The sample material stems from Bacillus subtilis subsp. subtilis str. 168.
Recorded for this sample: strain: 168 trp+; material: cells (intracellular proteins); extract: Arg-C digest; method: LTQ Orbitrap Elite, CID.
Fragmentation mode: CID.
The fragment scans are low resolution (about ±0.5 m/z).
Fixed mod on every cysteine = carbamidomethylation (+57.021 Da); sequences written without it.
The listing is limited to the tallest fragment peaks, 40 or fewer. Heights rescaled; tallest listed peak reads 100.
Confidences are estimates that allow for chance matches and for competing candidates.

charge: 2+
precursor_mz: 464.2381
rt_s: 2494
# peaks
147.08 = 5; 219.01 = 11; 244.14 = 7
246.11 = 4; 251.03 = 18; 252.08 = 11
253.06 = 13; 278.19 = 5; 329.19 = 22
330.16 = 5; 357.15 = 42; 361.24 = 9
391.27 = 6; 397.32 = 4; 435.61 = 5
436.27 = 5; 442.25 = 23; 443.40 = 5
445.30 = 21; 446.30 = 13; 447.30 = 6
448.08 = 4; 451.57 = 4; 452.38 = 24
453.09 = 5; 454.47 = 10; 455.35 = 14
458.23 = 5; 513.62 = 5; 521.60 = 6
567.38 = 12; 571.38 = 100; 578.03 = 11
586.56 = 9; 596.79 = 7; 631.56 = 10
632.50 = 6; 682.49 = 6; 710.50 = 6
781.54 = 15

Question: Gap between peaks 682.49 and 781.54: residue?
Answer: The distance between the peaks is 99.05, which fits the residue mass of valine (V), 99.07.

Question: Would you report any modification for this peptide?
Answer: The answer is no.

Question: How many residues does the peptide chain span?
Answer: Number of residues: 9.

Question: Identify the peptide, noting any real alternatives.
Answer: GADLPIDVQ
Confidence in the match: almost certain
Alternatives: none found

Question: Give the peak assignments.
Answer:
147.08 y1+
244.14 b3+
246.11 y2+
357.15 b4+
361.24 y3+
436.27 b5-H2O+
455.35 parent-H2O++
567.38 b6+
571.38 y5+
682.49 b7+
781.54 b8+

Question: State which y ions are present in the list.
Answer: y1, y2, y3 and y5.

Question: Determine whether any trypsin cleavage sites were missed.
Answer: No site was missed.

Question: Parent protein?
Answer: Nucleotide-binding protein BSU11020 (yitK, O06746), residues 150 to 158.